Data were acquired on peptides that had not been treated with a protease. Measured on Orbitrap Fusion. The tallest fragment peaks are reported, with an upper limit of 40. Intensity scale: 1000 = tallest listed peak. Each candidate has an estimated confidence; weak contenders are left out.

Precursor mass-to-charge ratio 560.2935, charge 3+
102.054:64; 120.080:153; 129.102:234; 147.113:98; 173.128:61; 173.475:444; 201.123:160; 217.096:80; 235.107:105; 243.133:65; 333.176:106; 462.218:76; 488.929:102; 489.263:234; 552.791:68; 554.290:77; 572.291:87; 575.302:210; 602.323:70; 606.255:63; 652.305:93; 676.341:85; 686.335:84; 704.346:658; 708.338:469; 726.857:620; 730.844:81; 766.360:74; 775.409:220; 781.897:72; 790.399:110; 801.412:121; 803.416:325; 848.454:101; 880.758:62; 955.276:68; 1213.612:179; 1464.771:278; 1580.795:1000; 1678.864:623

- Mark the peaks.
  y_1 +K at 147.113, y_3 +GE at 333.176, y_4 +E at 462.218, y_5 +I at 575.302, y_6 +E at 704.346, y_7 +V at 803.416, y_12 at 1464.771, y_12^3+ at 488.929, y_13^2+ +D at 790.399, b_6 at 775.409, b_9^2+ +TVE at 552.791, y_1-H2O at 129.102, y_6-H2O at 686.335, y_10-H2O^2+ at 572.291, y_13-NH3^2+ at 781.897, p-H2O^3+ at 554.290, p at 1678.864, immonium E at 102.054, immonium F at 120.080

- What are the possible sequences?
  VDFREKTVEIEGEK
Estimated probability: 0.99
Could also be: none close